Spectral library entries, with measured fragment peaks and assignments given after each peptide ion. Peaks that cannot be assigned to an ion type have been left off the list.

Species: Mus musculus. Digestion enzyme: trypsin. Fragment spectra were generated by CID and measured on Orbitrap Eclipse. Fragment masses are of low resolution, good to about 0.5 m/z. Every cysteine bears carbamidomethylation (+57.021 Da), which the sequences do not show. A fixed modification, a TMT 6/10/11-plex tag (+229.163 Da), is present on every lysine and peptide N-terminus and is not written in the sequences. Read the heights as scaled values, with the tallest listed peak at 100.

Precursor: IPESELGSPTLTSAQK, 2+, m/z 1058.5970
> mz 1773.85 abund 100.0 = y15
> mz 1074.47 abund 43.0 = y8
> mz 1218.56 abund 32.2 = y10
> mz 1331.65 abund 29.8 = y11
> mz 1049.50 abund 22.1 = prec-18(2+)
> mz 1775.02 abund 21.4 = y15 isotope
> mz 376.29 abund 21.2 = y1
> mz 898.46 abund 20.4 = b6
> mz 343.28 abund 17.9 = b1
> mz 763.32 abund 13.8 = y5
> mz 757.30 abund 13.7 = a5
> mz 504.30 abund 13.7 = y2
> mz 628.46 abund 13.1 = a4
Confidence: 99%

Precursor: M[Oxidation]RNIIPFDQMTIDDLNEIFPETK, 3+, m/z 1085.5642
> mz 703.35 abund 100.0 = y4
> mz 850.38 abund 90.8 = y5
> mz 1276.77 abund 74.1 = b19(2+)
> mz 1146.82 abund 64.9 = b17(2+)
> mz 968.74 abund 61.7 = b14(2+)
> mz 1203.30 abund 45.9 = b18(2+)
> mz 873.46 abund 39.8 = b5
> mz 1206.46 abund 38.5 = y8
> mz 704.33 abund 37.4 = y4 isotope
> mz 851.42 abund 33.0 = y5 isotope
> mz 963.42 abund 29.6 = y6
> mz 616.75 abund 27.6 = b8(2+)
> mz 1025.48 abund 26.0 = b15(2+)
> mz 910.79 abund 22.6 = b13(2+)
> mz 959.56 abund 21.9 = b14-18(2+)
> mz 1319.50 abund 20.9 = y9
> mz 874.39 abund 18.7 = b5 isotope
> mz 1320.57 abund 18.5 = y9 isotope
> mz 477.33 abund 17.0 = y2
> mz 1232.51 abund 16.0 = b8
> mz 964.48 abund 13.9 = y6 isotope
> mz 376.25 abund 13.1 = y1
> mz 1390.09 abund 12.6 = b21(2+)
> mz 1434.66 abund 12.4 = y10
> mz 1267.54 abund 11.4 = b19-18(2+)
Confidence: 95%

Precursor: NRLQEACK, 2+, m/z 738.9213
> mz 730.23 abund 100.0 = prec-18(2+)
> mz 607.26 abund 18.3 = y3
> mz 870.37 abund 15.4 = b5
> mz 977.39 abund 10.3 = y6
> mz 376.20 abund 6.0 = y1
> mz 500.35 abund 5.9 = b2
> mz 1101.58 abund 4.7 = b7
> mz 536.29 abund 3.0 = y2
> mz 941.47 abund 2.6 = b6
> mz 713.41 abund 2.5 = a4
> mz 960.45 abund 2.2 = y6-17
> mz 853.29 abund 2.1 = b5-17
Confidence: 95%

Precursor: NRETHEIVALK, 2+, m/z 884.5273
> mz 875.75 abund 100.0 = prec-18(2+)
> mz 867.34 abund 64.8 = b5
> mz 560.40 abund 49.1 = y3
> mz 1392.72 abund 47.3 = b10
> mz 1208.66 abund 46.9 = b8
> mz 772.50 abund 45.7 = y5
> mz 376.28 abund 35.5 = y1
> mz 996.44 abund 29.8 = b6
> mz 659.41 abund 28.4 = y4
> mz 489.29 abund 26.0 = y2
> mz 640.43 abund 24.1 = b9(2+)
> mz 1279.65 abund 22.6 = b9
> mz 1139.59 abund 17.7 = y8
> mz 1268.64 abund 14.1 = y9
> mz 1180.57 abund 12.0 = a8
> mz 1038.54 abund 11.4 = y7
> mz 1364.71 abund 11.4 = a10
> mz 500.24 abund 11.4 = b2
> mz 604.80 abund 9.7 = b8(2+)
> mz 1250.59 abund 9.6 = y9-18
> mz 696.96 abund 9.6 = b10(2+)
> mz 629.22 abund 9.6 = b3
> mz 901.63 abund 9.5 = y6
> mz 555.26 abund 7.9 = b7(2+)
> mz 730.30 abund 7.1 = b4
> mz 1191.49 abund 6.5 = b8-17
> mz 997.46 abund 5.6 = b6 isotope
> mz 1393.80 abund 5.5 = b10 isotope
Confidence: 99%

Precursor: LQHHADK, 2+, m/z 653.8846
> mz 645.00 abund 100.0 = prec-18(2+)
> mz 931.49 abund 96.7 = b6
> mz 376.26 abund 95.8 = y1
> mz 699.34 abund 42.6 = y4
> mz 562.27 abund 26.9 = y3
> mz 471.30 abund 26.2 = b2
> mz 608.29 abund 24.7 = b3
> mz 836.47 abund 24.1 = y5
> mz 745.41 abund 21.6 = b4
> mz 491.27 abund 15.3 = y2
> mz 343.28 abund 13.1 = b1
> mz 580.47 abund 8.8 = a3
> mz 315.27 abund 7.0 = a1
> mz 964.38 abund 5.7 = y6
> mz 359.22 abund 4.9 = y1-17
Confidence: 99%